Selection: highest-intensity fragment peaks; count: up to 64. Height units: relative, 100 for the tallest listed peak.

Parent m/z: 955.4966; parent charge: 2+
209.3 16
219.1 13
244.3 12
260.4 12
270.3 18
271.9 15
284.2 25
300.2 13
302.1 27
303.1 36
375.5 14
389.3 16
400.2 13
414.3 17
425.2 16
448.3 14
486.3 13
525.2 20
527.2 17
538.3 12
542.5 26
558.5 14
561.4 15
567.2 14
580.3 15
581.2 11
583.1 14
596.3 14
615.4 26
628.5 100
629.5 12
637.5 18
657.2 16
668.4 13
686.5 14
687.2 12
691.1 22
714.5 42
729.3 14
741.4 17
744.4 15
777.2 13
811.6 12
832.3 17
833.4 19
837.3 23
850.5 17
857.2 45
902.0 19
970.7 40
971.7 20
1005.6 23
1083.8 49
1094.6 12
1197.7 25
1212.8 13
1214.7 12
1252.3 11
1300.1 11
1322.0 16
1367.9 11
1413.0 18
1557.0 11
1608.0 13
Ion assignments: 303.1 y2 | 628.5 y5 | 970.7 y8 | 1083.8 y9 | 542.5 y9++ | 302.1 b3 | 615.4 b6 | 714.5 b7 | 1608.0 b15 | 414.3 y3-H2O | 284.2 b3-H2O | 686.5 a7 | 629.5 y5 M+1 | 971.7 y8 M+1
Candidates, best first:
#1 GDEIEAVILNIDPVEQR [0.90]
PTMs: none
Theoretical neutral mass: 1908.9793 Da
Precursor mass error: -0.3 ppm
From protein: Small ribosomal subunit protein bS1 (DR_1983, Q9RSY6)
Protein positions: 517-533
Protein's organism: Deinococcus radiodurans
Measured neutral mass: 1908.979 Da
Order taken from the database: G1-E3, I4-A6, N10-D12, P13-E15, Q16-R17

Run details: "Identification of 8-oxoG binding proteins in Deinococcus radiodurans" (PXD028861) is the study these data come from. The sample material stems from Deinococcus radiodurans R1 = ATCC 13939 = DSM 20539. The sample: strain: R1 (ATCC 13939); material: whole-cell lysate; genotype: wild type; treatment: 8-oxoG-modified RNA bait; medium: TGY; time: harvested at OD600 0.8; extract: RNA affinity pull-down eluate. The digestion used trypsin. Fragmented using HCD. The fragment scans are low resolution (about ±0.5 m/z).